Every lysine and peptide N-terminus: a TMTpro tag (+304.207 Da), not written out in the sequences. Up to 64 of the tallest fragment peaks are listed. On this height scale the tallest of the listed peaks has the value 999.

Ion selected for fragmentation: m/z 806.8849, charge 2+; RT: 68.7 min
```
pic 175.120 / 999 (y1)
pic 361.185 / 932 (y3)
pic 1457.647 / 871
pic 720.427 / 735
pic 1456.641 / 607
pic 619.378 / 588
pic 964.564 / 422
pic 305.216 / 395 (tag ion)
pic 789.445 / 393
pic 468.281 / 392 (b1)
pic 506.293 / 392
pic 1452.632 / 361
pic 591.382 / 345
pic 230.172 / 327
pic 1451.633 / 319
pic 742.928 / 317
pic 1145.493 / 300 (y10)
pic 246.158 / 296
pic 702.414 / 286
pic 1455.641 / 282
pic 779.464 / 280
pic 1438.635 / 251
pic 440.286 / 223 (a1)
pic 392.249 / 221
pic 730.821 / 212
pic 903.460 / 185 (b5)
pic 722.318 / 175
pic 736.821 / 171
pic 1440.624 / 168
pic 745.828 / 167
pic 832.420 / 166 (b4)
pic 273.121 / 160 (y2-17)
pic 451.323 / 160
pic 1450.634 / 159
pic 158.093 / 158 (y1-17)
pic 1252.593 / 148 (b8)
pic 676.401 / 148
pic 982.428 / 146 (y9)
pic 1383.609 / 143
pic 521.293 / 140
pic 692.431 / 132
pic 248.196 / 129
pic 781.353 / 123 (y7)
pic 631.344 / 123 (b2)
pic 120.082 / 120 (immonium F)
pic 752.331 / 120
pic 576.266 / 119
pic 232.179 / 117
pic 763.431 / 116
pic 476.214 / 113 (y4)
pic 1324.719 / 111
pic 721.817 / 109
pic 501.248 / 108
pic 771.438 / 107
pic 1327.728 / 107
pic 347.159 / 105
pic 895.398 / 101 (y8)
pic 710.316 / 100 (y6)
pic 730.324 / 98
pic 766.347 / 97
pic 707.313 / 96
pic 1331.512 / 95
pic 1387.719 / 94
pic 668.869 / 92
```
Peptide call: YYSNAFSDADR
Probability correct: 0.99
Alternative assignments: none
Formula: C65[13C]7H102N16[15N]2O24
Intensity explained: 31%
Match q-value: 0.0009
From protein: Polyphosphoinositide phosphatase (Fig4, Q91WF7)
Position in protein: 577-587
Organism: Mus musculus
Order not shown by the fragments: F6-S7, A9-D10

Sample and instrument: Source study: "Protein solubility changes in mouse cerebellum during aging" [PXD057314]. Biological source: Mus musculus. Sample details: run type: fraction series; material: cerebellum; fraction: 64. Protein digestion was performed with trypsin. MS2 spectra: HCD, acquired on Orbitrap Exploris 480.